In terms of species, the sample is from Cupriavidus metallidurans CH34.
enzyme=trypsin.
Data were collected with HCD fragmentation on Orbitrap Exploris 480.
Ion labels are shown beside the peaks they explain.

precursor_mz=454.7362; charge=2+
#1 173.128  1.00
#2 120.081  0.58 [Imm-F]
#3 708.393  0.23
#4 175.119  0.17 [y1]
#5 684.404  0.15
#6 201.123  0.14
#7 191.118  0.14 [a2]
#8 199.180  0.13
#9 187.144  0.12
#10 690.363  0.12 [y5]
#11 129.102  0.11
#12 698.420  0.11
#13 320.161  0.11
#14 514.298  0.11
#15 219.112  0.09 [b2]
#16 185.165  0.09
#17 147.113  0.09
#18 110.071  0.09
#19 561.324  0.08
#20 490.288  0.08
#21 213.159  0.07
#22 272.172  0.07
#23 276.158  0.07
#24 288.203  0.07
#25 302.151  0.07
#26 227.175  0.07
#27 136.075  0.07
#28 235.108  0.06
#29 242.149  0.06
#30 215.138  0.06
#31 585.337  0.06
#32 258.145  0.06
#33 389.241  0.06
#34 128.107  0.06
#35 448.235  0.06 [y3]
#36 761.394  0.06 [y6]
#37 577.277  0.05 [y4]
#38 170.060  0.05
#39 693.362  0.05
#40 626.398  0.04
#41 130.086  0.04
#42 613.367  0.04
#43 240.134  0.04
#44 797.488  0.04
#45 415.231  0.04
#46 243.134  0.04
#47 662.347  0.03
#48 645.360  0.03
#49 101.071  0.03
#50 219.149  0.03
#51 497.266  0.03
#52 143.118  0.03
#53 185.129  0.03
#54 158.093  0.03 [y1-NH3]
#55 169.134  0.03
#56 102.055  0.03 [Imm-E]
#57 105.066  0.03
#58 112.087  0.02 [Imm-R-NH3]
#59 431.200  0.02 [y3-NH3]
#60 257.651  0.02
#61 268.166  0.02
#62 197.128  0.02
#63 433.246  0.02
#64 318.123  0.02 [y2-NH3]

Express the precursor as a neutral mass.
907.458 Da, obtained as 2 × (m/z − 1.00728).

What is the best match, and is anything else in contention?
FALEIC(+57.02)R
Confidence in the match: high
Likely also present: SIFATLEK, charge 2, m/z 454.76; its peaks: y1 147.113, b2 201.123, y2 276.158, y3 389.241, y4 490.288, y5 561.324, y6 708.393